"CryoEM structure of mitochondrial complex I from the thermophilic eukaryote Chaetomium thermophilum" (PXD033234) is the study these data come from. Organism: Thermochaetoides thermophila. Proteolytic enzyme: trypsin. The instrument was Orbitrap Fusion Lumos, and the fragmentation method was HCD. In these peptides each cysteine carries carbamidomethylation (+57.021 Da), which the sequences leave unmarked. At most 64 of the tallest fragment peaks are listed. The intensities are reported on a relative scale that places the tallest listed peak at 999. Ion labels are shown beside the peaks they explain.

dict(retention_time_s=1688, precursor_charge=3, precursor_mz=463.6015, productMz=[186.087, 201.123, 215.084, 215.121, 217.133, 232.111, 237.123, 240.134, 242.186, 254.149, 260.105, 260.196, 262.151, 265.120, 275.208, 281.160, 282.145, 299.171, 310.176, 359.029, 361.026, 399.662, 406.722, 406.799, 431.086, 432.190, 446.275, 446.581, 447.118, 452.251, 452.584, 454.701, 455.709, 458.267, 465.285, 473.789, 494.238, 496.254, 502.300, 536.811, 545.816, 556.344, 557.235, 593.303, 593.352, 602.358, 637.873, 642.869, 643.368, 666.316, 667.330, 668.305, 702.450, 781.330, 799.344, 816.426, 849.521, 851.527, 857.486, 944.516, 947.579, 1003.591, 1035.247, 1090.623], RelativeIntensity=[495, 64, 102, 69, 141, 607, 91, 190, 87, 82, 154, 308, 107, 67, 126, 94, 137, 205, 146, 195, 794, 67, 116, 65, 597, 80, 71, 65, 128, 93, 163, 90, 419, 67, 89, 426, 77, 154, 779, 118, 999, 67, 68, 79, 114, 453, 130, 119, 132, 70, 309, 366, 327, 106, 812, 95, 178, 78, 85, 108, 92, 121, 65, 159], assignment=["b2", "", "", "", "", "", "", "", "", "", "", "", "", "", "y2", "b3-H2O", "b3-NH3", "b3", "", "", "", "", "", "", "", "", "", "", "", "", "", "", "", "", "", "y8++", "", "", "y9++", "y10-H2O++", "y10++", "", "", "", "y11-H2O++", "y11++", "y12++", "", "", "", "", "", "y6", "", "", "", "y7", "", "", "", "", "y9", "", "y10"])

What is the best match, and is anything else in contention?
NALSGPFGEKLKK
How sure: 0.99
Probably co-isolated: KMGDWYK, 2+, precursor 464.22. Ions: y2 310.18, b4 432.19, y3 496.25, y5 668.31, b6 781.33, y6 799.34